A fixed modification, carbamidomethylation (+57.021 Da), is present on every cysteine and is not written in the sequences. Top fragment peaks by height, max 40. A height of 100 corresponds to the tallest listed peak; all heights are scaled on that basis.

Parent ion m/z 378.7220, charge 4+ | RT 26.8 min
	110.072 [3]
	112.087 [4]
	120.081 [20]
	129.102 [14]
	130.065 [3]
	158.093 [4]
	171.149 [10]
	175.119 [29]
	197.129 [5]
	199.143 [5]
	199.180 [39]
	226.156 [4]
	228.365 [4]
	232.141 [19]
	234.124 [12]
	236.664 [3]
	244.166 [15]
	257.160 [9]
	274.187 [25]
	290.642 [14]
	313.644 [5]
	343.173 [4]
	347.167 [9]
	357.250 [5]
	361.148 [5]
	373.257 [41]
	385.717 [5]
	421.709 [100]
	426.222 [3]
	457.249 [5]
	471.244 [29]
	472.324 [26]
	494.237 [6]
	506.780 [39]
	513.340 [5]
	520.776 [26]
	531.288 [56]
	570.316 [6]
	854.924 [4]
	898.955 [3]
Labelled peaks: 175.119 = y1 +R, 274.187 = y2 +V, 373.257 = y3 +V, 472.324 = y4 +V, 236.664 = y4^2, 343.173 = b3 +RGE, 421.709 = b7^2, 471.244 = b8^2 +V, 520.776 = b9^2 +V, 570.316 = b10^2 +V, 158.093 = y1-17, 257.160 = y2-17, 171.149 = VV-28 internal, 199.143 = VV internal, 112.087 = imm. R-17
Top candidate: RGELDRDVVVVVR
Estimated probability: 99%
PTMs: none
Matched intensity: 52%
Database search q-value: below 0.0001
Protein: Phosphogluconate dehydratase (edd, A0A0H3CB86)
Protein positions: 465-477
Species: Caulobacter vibrioides
Precursor neutral mass: 1510.859 Da
Residues whose order the peaks leave open: R1-E3, L4-D7

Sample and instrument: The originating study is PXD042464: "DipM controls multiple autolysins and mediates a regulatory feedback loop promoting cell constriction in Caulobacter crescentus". The sample derives from Caulobacter vibrioides. Experimental condition: strain: NA1000 derivative; material: cells; extract: anti-FLAG co-immunoprecipitation after formaldehyde crosslinking. Protease: trypsin. Instrument and fragmentation method: Q Exactive Plus, HCD.